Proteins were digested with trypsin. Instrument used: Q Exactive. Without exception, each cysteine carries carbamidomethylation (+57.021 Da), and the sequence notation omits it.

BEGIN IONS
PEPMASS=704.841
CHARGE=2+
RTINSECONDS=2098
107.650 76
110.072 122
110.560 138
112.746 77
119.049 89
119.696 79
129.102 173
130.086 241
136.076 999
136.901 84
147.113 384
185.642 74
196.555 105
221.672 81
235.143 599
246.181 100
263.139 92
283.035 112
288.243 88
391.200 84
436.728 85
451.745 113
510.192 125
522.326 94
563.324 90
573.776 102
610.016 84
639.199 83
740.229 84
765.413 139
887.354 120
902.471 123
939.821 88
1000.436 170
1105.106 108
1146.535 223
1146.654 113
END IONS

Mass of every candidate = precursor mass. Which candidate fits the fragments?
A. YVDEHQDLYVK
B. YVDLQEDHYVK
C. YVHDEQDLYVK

A, which is YVDEHQDLYVK. Matched b and y ions per candidate: 11 for A, 6 for B and 9 for C.

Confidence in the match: secure, 99%
Fragment matches:
- 110.072: immonium H
- 129.102: y1-H2O
- 130.086: y1-NH3
- 136.076: immonium Y
- 147.113: y1
- 235.143: a2
- 246.181: y2
- 263.139: b2
- 451.745: y7 2+
- 510.192: int(DEHQ)
- 522.326: y4
- 573.776: y9 2+
- 765.413: y6
- 887.354: b7
- 902.471: y7
- 1000.436: b8
- 1146.535: y9